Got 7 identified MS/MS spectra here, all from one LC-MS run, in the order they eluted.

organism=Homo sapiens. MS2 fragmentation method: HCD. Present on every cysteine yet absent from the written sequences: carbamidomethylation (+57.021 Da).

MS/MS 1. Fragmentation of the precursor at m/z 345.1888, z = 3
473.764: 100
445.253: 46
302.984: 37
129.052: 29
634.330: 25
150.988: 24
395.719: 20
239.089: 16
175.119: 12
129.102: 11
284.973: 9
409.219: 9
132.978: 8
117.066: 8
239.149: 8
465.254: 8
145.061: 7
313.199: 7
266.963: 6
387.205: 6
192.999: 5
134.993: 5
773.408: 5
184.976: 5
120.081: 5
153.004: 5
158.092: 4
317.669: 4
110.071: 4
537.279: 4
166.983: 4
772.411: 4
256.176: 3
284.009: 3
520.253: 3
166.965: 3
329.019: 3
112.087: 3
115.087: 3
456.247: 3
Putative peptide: SGVRPQSFR
Confidence in the match: 0.99
Peak annotations: 175.119 y1 +R, 409.219 y3 +SF, 537.279 y4 +Q, 634.330 y5 +P, 317.669 y5++, 395.719 y6++ +R, 445.253 y7++ +V, 473.764 y8++ +G, 145.061 b2 +SG, 158.092 y1-NH3, 520.253 y4-NH3, 773.408 y6-NH3, 387.205 y6-NH3++, 465.254 y8-NH3++, 117.066 a2, 256.176 int(VR), 313.199 int(GVR), 112.087 imm. R-NH3, 120.081 imm. F

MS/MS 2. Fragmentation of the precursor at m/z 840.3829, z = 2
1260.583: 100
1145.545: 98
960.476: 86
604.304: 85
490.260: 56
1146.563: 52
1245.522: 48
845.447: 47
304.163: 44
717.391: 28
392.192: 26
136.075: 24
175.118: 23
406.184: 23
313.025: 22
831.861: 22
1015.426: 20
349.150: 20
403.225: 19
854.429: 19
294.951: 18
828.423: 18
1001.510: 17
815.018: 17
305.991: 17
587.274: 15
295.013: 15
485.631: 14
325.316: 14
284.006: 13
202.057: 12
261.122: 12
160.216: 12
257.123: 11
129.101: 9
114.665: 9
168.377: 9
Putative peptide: AAGGYDGQDQLNSVER
Confidence in the match: 0.99
Peak annotations: 175.118 y1 +R, 304.163 y2 +E, 403.225 y3 +V, 490.260 y4 +S, 604.304 y5 +N, 717.391 y6 +L, 845.447 y7 +Q, 960.476 y8 +D, 1145.545 y10 +GQ, 1260.583 y11 +D, 257.123 b4, 587.274 y5-NH3, 828.423 y7-NH3, 831.861 p-NH3++, 349.150 int(AGGY), 136.075 imm. Y

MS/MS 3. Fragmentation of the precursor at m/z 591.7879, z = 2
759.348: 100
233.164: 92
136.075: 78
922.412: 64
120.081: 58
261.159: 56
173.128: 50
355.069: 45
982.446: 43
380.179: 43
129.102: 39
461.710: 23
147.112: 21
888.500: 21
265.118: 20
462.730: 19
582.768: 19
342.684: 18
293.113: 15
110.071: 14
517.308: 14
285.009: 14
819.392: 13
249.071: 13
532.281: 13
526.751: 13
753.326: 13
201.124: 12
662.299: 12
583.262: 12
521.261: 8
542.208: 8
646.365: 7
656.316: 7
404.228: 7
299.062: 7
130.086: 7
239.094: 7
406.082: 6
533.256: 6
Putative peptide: LFYPEDEAAK
Confidence in the match: 0.99
Peak annotations: 147.112 y1 +K, 533.256 y5, 662.299 y6 +E, 759.348 y7 +P, 380.179 y7++, 922.412 y8 +Y, 461.710 y8++, 261.159 b2 +LF, 129.102 y1-H2O, 130.086 y1-NH3, 201.124 y2-NH3, 233.164 a2, 542.208 int(PEDEA), 120.081 imm. F, 136.075 imm. Y

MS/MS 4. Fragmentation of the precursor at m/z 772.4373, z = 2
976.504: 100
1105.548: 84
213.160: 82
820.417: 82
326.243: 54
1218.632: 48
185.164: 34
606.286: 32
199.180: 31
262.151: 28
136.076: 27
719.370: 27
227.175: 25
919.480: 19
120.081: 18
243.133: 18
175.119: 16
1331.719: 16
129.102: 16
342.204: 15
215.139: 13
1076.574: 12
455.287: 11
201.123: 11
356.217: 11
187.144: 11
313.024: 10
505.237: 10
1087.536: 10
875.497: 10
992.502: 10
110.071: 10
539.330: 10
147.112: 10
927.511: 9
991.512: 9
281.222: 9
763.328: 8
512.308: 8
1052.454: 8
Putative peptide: VLLLEGVTLTQDSR
Confidence in the match: 0.99
Peak annotations: 175.119 y1 +R, 262.151 y2 +S, 505.237 y4 +QD, 606.286 y5 +T, 719.370 y6 +L, 820.417 y7 +T, 919.480 y8 +V, 976.504 y9 +G, 1105.548 y10 +E, 1218.632 y11 +L, 1331.719 y12 +L, 213.160 b2 +VL, 326.243 b3 +L, 1087.536 y10-H2O, 185.164 a2, 187.144 int(TL-CO), 199.180 int(LL-CO), 201.123 int(VT), 215.139 int(TL), 227.175 int(LL), 243.133 int(LE), 356.217 int(LLE)

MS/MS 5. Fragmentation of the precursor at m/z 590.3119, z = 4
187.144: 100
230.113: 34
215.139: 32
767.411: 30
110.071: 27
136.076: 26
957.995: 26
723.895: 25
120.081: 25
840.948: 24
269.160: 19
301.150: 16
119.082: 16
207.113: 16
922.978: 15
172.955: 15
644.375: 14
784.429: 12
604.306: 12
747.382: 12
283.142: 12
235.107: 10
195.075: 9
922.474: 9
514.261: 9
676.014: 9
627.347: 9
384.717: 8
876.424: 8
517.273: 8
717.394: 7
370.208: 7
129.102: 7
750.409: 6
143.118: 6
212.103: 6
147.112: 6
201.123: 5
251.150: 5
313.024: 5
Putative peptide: TLTQAYFSPERPLHLSFTHL
Confidence in the match: 0.99
Peak annotations: 269.160 y2 +HL, 370.208 y3 +T, 517.273 y4 +F, 604.306 y5 +S, 717.394 y6 +L, 723.895 y12++, 767.411 y13++ +S, 840.948 y14++ +F, 922.474 y15++ +Y, 957.995 y16++ +A, 215.139 b2 +TL, 251.150 y2-H2O, 187.144 a2, 201.123 int(LS), 207.113 int(AY-CO), 212.103 int(TQ-H2O), 230.113 int(TQ), 235.107 int(AY), 301.150 int(TQA), 110.071 imm. H, 120.081 imm. F, 136.076 imm. Y, 922.978 y15++ 13C

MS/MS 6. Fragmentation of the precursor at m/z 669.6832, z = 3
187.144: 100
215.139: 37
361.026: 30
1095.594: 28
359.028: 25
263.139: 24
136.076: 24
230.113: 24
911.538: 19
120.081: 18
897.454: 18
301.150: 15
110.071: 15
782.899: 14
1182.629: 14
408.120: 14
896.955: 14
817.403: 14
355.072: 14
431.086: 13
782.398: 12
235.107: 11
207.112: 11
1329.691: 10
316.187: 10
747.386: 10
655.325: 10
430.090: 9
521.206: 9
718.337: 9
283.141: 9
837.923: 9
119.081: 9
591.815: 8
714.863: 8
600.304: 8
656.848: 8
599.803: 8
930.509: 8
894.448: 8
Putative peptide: TLTQAYFSPERPLHLSF
Confidence in the match: 0.90
Peak annotations: 1095.594 y9, 1182.629 y10 +S, 591.815 y10++, 1329.691 y11 +F, 782.398 y13++ +AY, 896.955 y15++ +TQ, 215.139 b2 +TL, 316.187 b3 +T, 235.107 y2-H2O, 837.923 y14-NH3++, 187.144 a2, 230.113 int(TQ), 283.141 int(TQA-H2O), 301.150 int(TQA), 110.071 imm. H, 120.081 imm. F, 136.076 imm. Y, 782.899 y13++ 13C, 897.454 y15++ 13C

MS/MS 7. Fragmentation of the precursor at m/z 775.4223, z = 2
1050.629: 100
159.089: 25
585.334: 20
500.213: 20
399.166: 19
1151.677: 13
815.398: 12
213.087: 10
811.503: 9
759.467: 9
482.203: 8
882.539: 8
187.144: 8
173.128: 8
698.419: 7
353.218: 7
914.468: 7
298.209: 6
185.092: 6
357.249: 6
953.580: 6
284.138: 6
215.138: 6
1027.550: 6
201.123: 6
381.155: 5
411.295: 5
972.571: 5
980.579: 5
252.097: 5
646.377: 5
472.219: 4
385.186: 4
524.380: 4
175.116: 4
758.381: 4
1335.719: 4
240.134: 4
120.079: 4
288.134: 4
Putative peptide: DPWTPAALIPEALR
Confidence in the match: 0.99
Peak annotations: 175.116 y1 +R, 585.334 y5, 698.419 y6 +I, 811.503 y7 +L, 882.539 y8 +A, 953.580 y9 +A, 1050.629 y10 +P, 1151.677 y11 +T, 213.087 b2 +DP, 399.166 b3 +W, 500.213 b4 +T, 381.155 b3-H2O, 482.203 b4-H2O, 185.092 a2, 472.219 a4, 240.134 int(PAA), 284.138 int(PW), 288.134 int(WT), 353.218 int(PAAL), 385.186 int(PWT), 159.089 imm. W